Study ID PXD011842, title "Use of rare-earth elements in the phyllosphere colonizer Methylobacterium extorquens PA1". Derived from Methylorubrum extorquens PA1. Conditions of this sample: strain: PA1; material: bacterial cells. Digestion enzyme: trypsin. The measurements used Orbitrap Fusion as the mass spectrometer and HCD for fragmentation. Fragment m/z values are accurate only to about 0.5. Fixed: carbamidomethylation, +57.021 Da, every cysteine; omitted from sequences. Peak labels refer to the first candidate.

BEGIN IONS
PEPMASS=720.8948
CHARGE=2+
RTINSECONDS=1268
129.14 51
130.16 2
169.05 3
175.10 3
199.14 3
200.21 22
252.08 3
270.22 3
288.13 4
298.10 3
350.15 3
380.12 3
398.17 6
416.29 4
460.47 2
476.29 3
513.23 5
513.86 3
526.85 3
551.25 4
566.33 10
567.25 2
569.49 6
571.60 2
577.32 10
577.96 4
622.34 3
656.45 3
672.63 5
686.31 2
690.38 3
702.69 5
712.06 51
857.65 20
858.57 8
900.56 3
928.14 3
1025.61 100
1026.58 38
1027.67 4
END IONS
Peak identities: 175.10 = y1; 199.14 = b2-H2O; 270.22 = b3-H2O; 288.13 = b3; 398.17 = b4-H2O; 416.29 = b4; 566.33 = b6-H2O; 577.32 = y12++; 656.45 = y14++; 712.06 = prec-H2O++; 857.65 = y9; 858.57 = y9 isotope; 1025.61 = y11; 1026.58 = y11 isotope
Best match: ESAKPAPAASAVVSR (confidence 0.99)
Monoisotopic mass: 1439.7732 Da | Bond coverage: 5 of 14 | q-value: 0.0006